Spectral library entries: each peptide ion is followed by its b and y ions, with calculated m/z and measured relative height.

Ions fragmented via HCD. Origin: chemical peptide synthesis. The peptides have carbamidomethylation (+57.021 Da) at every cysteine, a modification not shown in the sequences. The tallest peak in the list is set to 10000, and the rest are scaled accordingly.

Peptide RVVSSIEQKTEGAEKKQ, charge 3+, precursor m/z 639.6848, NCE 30
147.076 [8928] "y1"
275.171 [5554] "y2"
355.245 [1061] "b3"
386.222 [1553] "b7^2+"
403.266 [2885] "y3"
445.733 [1656] "y8^2+"
509.780 [2496] "y9^2+"
514.298 [1076] "b9^2+"
529.309 [2916] "b5"
532.309 [775] "y4"
564.822 [5274] "b10^2+"
573.809 [2476] "y10^2+"
603.346 [1100] "y5"
629.344 [3350] "b11^2+"
642.393 [5864] "b6"
660.367 [5667] "y6"
693.373 [920] "b13^2+"
757.894 [3147] "b14^2+"
771.436 [10000] "b7"
789.410 [3866] "y7"
821.942 [7717] "b15^2+"
885.989 [5343] "b16^2+"
890.458 [8782] "y8"
899.495 [7921] "b8"
1018.553 [1803] "y9"
1027.589 [2194] "b9"

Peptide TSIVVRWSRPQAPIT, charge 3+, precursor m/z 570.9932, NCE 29
120.066 [3982] "y1"
189.087 [1282] "b2"
233.150 [39] "y2"
302.171 [177] "b3"
330.202 [287] "y3"
401.239 [137] "y4"
543.314 [150] "b9^2+"
606.336 [85] "y10^2+"
626.351 [83] "y6"
655.870 [1150] "y11^2+"
691.389 [10000] "b12^2+"
705.404 [2551] "y12^2+"
739.915 [659] "b13^2+"
761.946 [3987] "y13^2+"
782.452 [5903] "y7"
796.457 [7075] "b14^2+"
805.462 [1604] "y14^2+"
1055.563 [59] "y9"
1085.621 [37] "b9"

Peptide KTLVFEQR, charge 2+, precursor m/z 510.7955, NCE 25
175.119 [451] "y1"
230.150 [1433] "b2"
303.178 [2795] "y2"
343.234 [704] "b3"
396.224 [136] "y6^2+"
432.220 [684] "y3"
442.302 [1323] "b4"
446.748 [173] "y7^2+"
579.289 [4207] "y4"
589.371 [348] "b5"
678.357 [3738] "y5"
718.413 [1108] "b6"
791.441 [6553] "y6"
892.489 [10000] "y7"

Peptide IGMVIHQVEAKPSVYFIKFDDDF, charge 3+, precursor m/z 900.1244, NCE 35
166.086 [5786] "y1"
171.113 [4026] "b2"
281.113 [2993] "y2"
302.153 [10000] "b3"
396.140 [531] "y3"
401.222 [6875] "b4"
504.271 [1283] "b9^2+"
514.306 [1268] "b5"
651.365 [6113] "b6"
652.363 [3530] "b12^2+"
658.235 [1022] "y5"
779.423 [5972] "b7"
786.330 [8755] "y6"
878.492 [4231] "b8"
899.415 [3081] "y7"
1007.534 [3687] "b9"
1024.504 [586] "y17^2+"
1046.483 [2007] "y8"
1078.571 [3396] "b10"
1206.666 [762] "b11"
1209.546 [1282] "y9"
1395.647 [779] "y11"
1492.699 [886] "y12"

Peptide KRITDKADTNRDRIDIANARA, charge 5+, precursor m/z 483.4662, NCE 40
199.647 [184] "b3^2+"
246.156 [790] "y2"
250.171 [312] "b4^2+"
285.203 [901] "b2"
307.685 [372] "b5^2+"
308.182 [145] "y6^2+"
317.193 [1604] "y3"
371.732 [388] "b6^2+"
398.287 [181] "b3"
407.251 [569] "b7^2+"
424.237 [178] "y11^3+"
431.236 [4680] "y4"
462.252 [681] "y12^3+"
464.764 [1234] "b8^2+"
472.251 [3232] "b12^3+"
495.934 [6255] "y13^3+"
499.335 [424] "b4"
500.288 [1385] "y9^2+"
502.273 [4131] "y5"
534.276 [7725] "y14^3+"
557.956 [10000] "y15^3+"
572.309 [748] "b10^2+"
600.322 [514] "b15^3+"
600.654 [3406] "y16^3+"
614.362 [3552] "b5"
615.357 [6685] "y6"
638.996 [1093] "y17^3+"
672.679 [568] "y18^3+"
730.384 [942] "y7"
843.468 [427] "y8"

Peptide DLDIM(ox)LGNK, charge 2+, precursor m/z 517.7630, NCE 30
147.113 [597] "y1"
229.118 [4514] "b2"
261.156 [728] "y2"
318.177 [1838] "y3"
344.145 [3496] "b3"
346.194 [266] "y6^2+"
403.707 [231] "y7^2+"
431.261 [1953] "y4"
457.229 [403] "b4"
460.250 [208] "y8^2+"
578.297 [3633] "y5"
604.265 [387] "b5"
691.381 [2913] "y6"
717.349 [102] "b6"
806.408 [10000] "y7"
919.492 [75] "y8"

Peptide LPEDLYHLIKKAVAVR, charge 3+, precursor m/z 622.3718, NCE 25
175.119 [1193] "y1"
211.144 [3076] "b2"
322.216 [1007] "y6^2+"
340.187 [1218] "b3"
345.224 [480] "y3"
386.264 [1391] "y7^2+"
434.714 [483] "b7^2+"
442.806 [699] "y8^2+"
444.293 [718] "y4"
455.214 [1218] "b4"
491.256 [1302] "b8^2+"
499.348 [887] "y9^2+"
515.330 [2357] "y5"
547.798 [877] "b9^2+"
567.877 [1836] "y10^2+"
568.298 [599] "b5"
611.845 [1511] "b10^2+"
643.425 [2609] "y6"
649.409 [3441] "y11^2+"
675.893 [2246] "b11^2+"
705.951 [2314] "y12^2+"
711.411 [1376] "b12^2+"
763.464 [4837] "y13^2+"
771.520 [1216] "y7"
827.986 [10000] "y14^2+"
845.998 [419] "b15^2+"
868.420 [522] "b7"
876.512 [9066] "y15^2+"
981.504 [788] "b8"
1094.588 [690] "b9"

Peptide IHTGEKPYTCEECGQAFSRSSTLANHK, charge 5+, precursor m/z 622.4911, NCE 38
147.113 [2336] "y1"
251.150 [10000] "b2"
255.141 [678] "b7^3+"
284.172 [3018] "y2"
352.198 [1669] "b3"
398.215 [1417] "y3"
469.252 [1666] "y4"
507.278 [484] "y9^2+"
514.264 [623] "b9^2+"
538.262 [1543] "b5"
550.794 [1636] "y10^2+"
594.279 [1948] "b10^2+"
624.328 [3284] "y11^2+"
658.801 [1936] "b11^2+"
659.847 [6230] "y12^2+"
723.322 [1605] "b12^2+"
752.387 [1917] "y14^2+"
832.402 [732] "y15^2+"

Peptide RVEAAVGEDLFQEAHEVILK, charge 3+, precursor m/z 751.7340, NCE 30
147.113 [5728] "y1"
187.144 [195] "y3^2+"
256.177 [302] "b2"
260.197 [4863] "y2"
313.685 [194] "b6^2+"
342.195 [526] "b7^2+"
369.729 [556] "y6^2+"
373.281 [1537] "y3"
385.219 [646] "b3"
405.248 [677] "y7^2+"
406.717 [316] "b8^2+"
456.257 [543] "b4"
464.230 [1365] "b9^2+"
472.349 [1273] "y4"
520.772 [757] "b10^2+"
527.294 [2820] "b5"
533.798 [942] "y9^2+"
594.306 [386] "b11^2+"
601.392 [1017] "y5"
607.332 [1805] "y10^2+"
626.362 [4832] "b6"
658.336 [330] "b12^2+"
663.874 [740] "y11^2+"
683.383 [1426] "b7"
722.857 [635] "b13^2+"
738.451 [2163] "y6"
809.488 [2549] "y7"
812.426 [1338] "b8"
814.420 [277] "y14^2+"
826.905 [908] "b15^2+"
891.426 [3267] "b16^2+"
927.453 [10000] "b9"
938.531 [2712] "y8"
940.961 [2832] "b17^2+"
997.503 [2164] "b18^2+"
1040.537 [4976] "b10"
1054.045 [342] "b19^2+"
1066.589 [2279] "y9"
1187.605 [1842] "b11"
1213.658 [1638] "y10"
1515.744 [509] "b14"

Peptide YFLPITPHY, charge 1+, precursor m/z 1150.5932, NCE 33
311.139 [3667] "b2"
319.140 [7349] "y2"
416.193 [10000] "y3"
424.223 [881] "b3"
517.241 [1448] "y4"
521.276 [691] "b4"
630.325 [137] "y5"
727.377 [3521] "y6"
735.408 [263] "b6"
840.461 [668] "y7"
969.519 [211] "b8"
987.530 [274] "y8"

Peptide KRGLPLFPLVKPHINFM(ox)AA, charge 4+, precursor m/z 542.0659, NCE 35
161.092 [5972] "y2"
276.684 [1362] "b5^2+"
285.203 [268] "b2"
308.127 [462] "y3"
333.227 [3438] "b6^2+"
406.761 [10000] "b7^2+"
455.287 [2786] "b8^2+"
495.314 [402] "b13^3+"
511.829 [1583] "b9^2+"
533.008 [404] "b14^3+"
552.362 [333] "b5"
561.363 [1027] "b10^2+"
571.023 [4990] "b15^3+"
620.045 [3196] "b16^3+"
625.411 [97] "b11^2+"
628.845 [78] "y11^2+"
665.446 [3518] "b6"
669.057 [1248] "b17^3+"
677.371 [723] "y12^2+"
692.736 [107] "b18^3+"
742.467 [516] "b13^2+"
799.009 [265] "b14^2+"
807.447 [427] "y14^2+"
812.514 [4746] "b7"
856.030 [425] "b15^2+"
916.435 [266] "y8"
929.564 [255] "b16^2+"
1022.651 [164] "b9"
1044.530 [108] "y9"
1121.719 [122] "b10"
1143.598 [105] "y10"

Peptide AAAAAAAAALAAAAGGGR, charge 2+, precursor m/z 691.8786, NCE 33
143.081 [1915] "b2"
175.119 [6216] "y1"
214.119 [7192] "b3"
285.156 [8198] "b4"
346.183 [1628] "y4"
356.193 [9961] "b5"
417.220 [2220] "y5"
427.230 [7725] "b6"
488.258 [2974] "y6"
498.267 [5454] "b7"
559.295 [5337] "y7"
569.304 [4756] "b8"
630.332 [6675] "y8"
640.341 [2695] "b9"
743.416 [6538] "y9"
753.425 [1494] "b10"
814.453 [7295] "y10"
885.490 [10000] "y11"
956.527 [8179] "y12"
1027.564 [6338] "y13"
1098.601 [2593] "y14"